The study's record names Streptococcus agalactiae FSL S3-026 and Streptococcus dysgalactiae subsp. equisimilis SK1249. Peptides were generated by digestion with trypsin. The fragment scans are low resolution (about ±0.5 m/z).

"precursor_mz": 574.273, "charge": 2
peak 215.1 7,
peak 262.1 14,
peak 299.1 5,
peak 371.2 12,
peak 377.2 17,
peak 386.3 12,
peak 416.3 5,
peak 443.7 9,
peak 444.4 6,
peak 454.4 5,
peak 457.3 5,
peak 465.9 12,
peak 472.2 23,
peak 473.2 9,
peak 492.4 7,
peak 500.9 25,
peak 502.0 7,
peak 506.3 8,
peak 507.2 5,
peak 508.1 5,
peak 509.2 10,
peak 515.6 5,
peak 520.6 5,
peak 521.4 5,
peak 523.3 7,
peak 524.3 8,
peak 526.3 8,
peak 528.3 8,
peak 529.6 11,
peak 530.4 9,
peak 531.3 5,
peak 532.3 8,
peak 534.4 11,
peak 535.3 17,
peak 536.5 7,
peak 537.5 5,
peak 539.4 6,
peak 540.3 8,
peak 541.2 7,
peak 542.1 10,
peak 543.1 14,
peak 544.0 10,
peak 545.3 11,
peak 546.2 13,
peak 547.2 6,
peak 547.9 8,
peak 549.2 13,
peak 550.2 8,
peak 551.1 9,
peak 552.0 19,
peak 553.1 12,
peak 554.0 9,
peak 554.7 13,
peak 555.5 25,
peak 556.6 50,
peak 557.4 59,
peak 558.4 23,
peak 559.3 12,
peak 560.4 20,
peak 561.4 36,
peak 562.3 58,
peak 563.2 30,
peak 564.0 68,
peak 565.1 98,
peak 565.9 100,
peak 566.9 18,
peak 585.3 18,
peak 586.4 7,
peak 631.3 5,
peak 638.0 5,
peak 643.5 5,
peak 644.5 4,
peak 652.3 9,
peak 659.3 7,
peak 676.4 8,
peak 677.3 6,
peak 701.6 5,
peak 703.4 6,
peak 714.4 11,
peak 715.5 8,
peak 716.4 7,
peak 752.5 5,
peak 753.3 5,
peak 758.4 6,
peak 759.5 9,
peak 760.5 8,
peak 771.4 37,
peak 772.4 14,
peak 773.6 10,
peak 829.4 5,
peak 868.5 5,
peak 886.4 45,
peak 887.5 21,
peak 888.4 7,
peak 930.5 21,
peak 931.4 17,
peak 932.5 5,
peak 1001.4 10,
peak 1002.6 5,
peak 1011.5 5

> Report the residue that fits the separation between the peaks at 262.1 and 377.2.
The observed gap, 115.1, agrees with the residue mass of aspartate (D), 115.0.

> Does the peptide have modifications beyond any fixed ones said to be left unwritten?
Negative.

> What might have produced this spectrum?
1. FNDGEITSHK (confident, 99%)

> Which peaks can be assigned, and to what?
m/z 262.1: b2
m/z 371.2: y3
m/z 377.2: b3
m/z 386.3: y7^2+
m/z 443.7: y8^2+
m/z 472.2: y4
m/z 473.2: y4 13C
m/z 500.9: y9^2+
m/z 545.3: b5-H2O
m/z 546.2: b5-NH3
m/z 547.2: b5-NH3 13C
m/z 565.1: precursor-H2O^2+
m/z 585.3: y5
m/z 586.4: y5 13C
m/z 659.3: b6-NH3
m/z 676.4: b6
m/z 714.4: y6
m/z 753.3: y7-H2O
m/z 771.4: y7
m/z 772.4: y7 13C
m/z 868.5: y8-H2O
m/z 886.4: y8
m/z 887.5: y8 13C
m/z 1001.4: b9
m/z 1002.6: b9 13C